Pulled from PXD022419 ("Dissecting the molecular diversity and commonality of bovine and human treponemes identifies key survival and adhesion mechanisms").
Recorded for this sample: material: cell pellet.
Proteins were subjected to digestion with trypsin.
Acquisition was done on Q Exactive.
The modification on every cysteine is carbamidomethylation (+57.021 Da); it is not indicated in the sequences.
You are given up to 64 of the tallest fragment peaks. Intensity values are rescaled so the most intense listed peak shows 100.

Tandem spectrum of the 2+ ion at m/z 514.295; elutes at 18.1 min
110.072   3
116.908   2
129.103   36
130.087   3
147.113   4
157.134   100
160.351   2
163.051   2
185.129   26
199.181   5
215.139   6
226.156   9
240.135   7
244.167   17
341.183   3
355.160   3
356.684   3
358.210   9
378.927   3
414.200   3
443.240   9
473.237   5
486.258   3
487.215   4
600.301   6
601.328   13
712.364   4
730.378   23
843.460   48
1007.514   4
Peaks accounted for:
m/z 147.11: y1+ +K
m/z 244.17: y2+ +P
m/z 358.21: y3+ +N
m/z 473.24: y4+ +D
m/z 601.33: y5+ +K
m/z 730.38: y6+ +E
m/z 843.46: y7+ +L
m/z 185.13: b2+ +AI
m/z 129.10: y1-H2O+
m/z 130.09: y1-NH3+
m/z 226.16: y2-H2O+
m/z 341.18: y3-NH3+
m/z 712.36: y6-H2O+
m/z 356.68: y6-H2O++
m/z 157.13: a2+
m/z 486.26: int(LEKD)
m/z 487.22: int(EKDN)
Candidate: AILEKDNPK (secure, 99%)
Formula: C45H78N12O15
Calculated monoisotopic mass: 1026.5710 Da
Matched intensity: 85%
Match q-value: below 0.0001
Source protein: ABC transporter, substrate-binding protein, thiB family (FUT82_04110, A0A0B7GV61)
Location: 79-87
Measured neutral mass: 1026.575 Da
Stretches of unproven order: A1-I2